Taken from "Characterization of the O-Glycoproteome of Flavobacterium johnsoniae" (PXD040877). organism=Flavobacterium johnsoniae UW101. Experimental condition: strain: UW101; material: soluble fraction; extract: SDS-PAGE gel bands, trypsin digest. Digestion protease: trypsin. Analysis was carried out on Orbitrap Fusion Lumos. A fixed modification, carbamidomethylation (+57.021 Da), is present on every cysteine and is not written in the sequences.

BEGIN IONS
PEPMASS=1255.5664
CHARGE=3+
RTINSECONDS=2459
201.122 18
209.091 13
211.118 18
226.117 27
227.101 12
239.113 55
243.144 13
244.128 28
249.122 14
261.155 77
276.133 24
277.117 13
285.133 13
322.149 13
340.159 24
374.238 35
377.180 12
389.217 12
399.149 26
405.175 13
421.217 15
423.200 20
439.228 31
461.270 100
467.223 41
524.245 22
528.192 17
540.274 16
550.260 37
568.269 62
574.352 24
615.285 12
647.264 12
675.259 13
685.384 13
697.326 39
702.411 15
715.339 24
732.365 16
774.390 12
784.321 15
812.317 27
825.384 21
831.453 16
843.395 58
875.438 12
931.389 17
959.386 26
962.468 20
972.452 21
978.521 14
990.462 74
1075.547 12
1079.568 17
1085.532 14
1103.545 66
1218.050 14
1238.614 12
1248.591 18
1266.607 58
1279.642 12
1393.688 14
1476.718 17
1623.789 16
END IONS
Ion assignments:
y2 +NK	261.155
y3 +L	374.238
y4 +S	461.270
y5 +I	574.352
y6 +Q	702.411
y7 +E	831.453
y8 +F	978.521
y9 +T	1079.568
y11 +AE	1279.642
y12 +N	1393.688
b4	467.223
b5 +T	568.269
b6 +F	715.339
b7 +Q	843.395
b8 +F	990.462
b9 +L	1103.545
b10 +Y	1266.607
y2-H2O	243.144
y2-NH3	244.128
y6-NH3	685.384
y13-CH4SO	1476.718
y14-CH4SO	1623.789
b5-H2O	550.260
b6-H2O	697.326
b7-H2O	825.384
b8-H2O	972.452
b9-H2O	1085.532
b10-H2O	1248.591
a2	201.122
a4	439.228
a5	540.274
a8	962.468
a9	1075.547
a10	1238.614
int PE-H2O	209.091
int TH-CO	211.118
int PE	227.101
int TH	239.113
int TF	249.122
int FQ	276.133
int EF	277.117
int FH	285.133
int THT-H2O	322.149
int THT	340.159
int TFQ	377.180
int QFL	389.217
int PEGD	399.149
int FEQ	405.175
int FQF	423.200
int TFQF	524.245
int PEGDE	528.192
int PEGDEF	675.259
Peptide: VETHTFQFLYPEGDEFHFM(+15.99)NAETFEQISLNK - 0.95
Modified residues: oxidation on M19
Formula: C172H242N40O54S
Monoisotopic mass: 3763.7141 Da
Error: -9.7 ppm
Share of listed intensity explained: 87%
Backbone bonds with an ion: 17 of 30
Protein: Elongation factor P (efp, A5FFT9)
Protein positions: 65-95
Protein's organism: Flavobacterium johnsoniae
Neutral mass: 3763.677 Da